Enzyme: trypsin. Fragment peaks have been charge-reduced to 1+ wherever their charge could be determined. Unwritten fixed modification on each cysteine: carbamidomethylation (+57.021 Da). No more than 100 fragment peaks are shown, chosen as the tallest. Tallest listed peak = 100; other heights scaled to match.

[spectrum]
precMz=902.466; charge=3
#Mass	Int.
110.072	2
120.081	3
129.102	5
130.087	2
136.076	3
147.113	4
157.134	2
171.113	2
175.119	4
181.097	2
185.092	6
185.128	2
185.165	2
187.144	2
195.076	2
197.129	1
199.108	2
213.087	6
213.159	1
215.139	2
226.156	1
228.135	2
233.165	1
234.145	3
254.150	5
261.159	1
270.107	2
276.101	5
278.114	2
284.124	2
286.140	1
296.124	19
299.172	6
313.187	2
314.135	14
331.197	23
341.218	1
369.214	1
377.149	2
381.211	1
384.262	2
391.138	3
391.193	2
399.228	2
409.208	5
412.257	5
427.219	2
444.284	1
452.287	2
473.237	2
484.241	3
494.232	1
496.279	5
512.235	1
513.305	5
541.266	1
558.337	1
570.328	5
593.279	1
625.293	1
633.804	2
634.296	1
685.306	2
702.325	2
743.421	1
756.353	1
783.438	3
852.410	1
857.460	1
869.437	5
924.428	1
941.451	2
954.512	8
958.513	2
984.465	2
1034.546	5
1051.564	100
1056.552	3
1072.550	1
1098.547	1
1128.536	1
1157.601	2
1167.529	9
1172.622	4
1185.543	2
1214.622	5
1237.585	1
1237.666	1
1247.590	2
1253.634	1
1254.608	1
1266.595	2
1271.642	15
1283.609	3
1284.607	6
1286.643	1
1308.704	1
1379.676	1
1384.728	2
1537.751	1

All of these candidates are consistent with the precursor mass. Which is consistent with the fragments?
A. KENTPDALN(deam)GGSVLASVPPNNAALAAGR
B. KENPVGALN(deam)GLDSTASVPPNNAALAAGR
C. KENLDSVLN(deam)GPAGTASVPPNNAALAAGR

It's A: KENTPDALN(deam)GGSVLASVPPNNAALAAGR.

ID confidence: 98%
Fragment annotation: 157.134 (int AL-28) | 171.113 (int TP-28) | 175.119 (y1) | 181.097 (int TP-18) | 185.092 (int PD-28) | 185.128 (int AL) | 185.165 (int VL-28) | 197.129 (int VP) | 199.108 (int TP) | 213.087 (int PD) | 213.159 (int VL) | 284.124 (int PDA) | 286.140 (int LN(deam)G) | 296.124 (int TPD-18) | 313.187 (int LAAG) | 314.135 (int TPD) | 381.211 (int SVPP) | 473.237 (b4) | 512.235 (int PDALN(deam)) | 558.337 (y6) | 593.279 (b12(2+)) | 633.804 (b13-18(2+)) | 634.296 (b13-17(2+)) | 743.421 (y8) | 756.353 (b7) | 852.410 (b8-17) | 857.460 (y9) | 869.437 (b8) | 954.512 (y10) | 984.465 (b9) | 1034.546 (y11-17) | 1051.564 (y11) | 1167.529 (b12-18) | 1185.543 (b12) | 1237.666 (y13) | 1266.595 (b13-18) | 1284.607 (b13) | 1308.704 (y14) | 1379.676 (b14-18) | 1537.751 (b16-18)